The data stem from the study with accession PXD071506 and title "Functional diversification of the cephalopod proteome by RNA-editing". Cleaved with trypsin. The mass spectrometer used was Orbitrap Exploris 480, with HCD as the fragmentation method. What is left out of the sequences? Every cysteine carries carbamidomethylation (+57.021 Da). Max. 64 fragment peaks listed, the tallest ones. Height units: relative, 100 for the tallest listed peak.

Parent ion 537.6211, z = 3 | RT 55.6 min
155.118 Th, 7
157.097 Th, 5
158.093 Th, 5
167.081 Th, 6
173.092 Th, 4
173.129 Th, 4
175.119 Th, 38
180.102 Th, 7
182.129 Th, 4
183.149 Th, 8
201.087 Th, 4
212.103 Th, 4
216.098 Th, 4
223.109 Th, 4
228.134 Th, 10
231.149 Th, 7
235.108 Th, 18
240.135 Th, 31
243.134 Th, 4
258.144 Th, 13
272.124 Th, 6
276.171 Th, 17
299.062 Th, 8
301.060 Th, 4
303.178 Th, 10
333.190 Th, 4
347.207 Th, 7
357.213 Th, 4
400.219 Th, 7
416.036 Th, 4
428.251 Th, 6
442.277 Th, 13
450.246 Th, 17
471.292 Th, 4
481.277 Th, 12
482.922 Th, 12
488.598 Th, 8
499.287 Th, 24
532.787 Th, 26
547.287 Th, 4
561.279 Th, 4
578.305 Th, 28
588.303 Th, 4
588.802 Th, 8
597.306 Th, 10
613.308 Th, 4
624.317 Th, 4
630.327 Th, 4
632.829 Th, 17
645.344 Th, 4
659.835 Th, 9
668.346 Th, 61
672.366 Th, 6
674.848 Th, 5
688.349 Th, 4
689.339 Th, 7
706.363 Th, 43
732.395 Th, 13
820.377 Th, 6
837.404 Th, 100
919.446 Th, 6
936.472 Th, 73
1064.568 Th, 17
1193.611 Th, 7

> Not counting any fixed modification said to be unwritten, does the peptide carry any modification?
The answer is no.

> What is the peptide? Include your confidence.
FKAAEKVMQQFQR
Confidence in the match: 99%

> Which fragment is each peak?
y1: 175.119
y2: 303.178
y3: 450.246
y4: 578.305
y5: 706.363
y6: 837.404
y7: 936.472
y8: 1064.568
y8++: 532.787
y9: 1193.611
y9++: 597.306
y10++: 632.829
y11++: 668.346
y12++: 732.395
y12+++: 488.598
b2: 276.171
b3: 347.207
b5: 547.287
y1-NH3: 158.093
y4-NH3: 561.279
y5-NH3: 689.339
y6-NH3: 820.377
y7-NH3: 919.446
y9-H2O++: 588.303
y10-NH3++: 624.317
y11-NH3++: 659.835
AE-CO internal: 173.092
AE internal: 201.087
EK-H2O internal: 240.135
EK internal: 258.144
AAE internal: 272.124
EKV internal: 357.213
KAAE internal: 400.219
AEKV internal: 428.251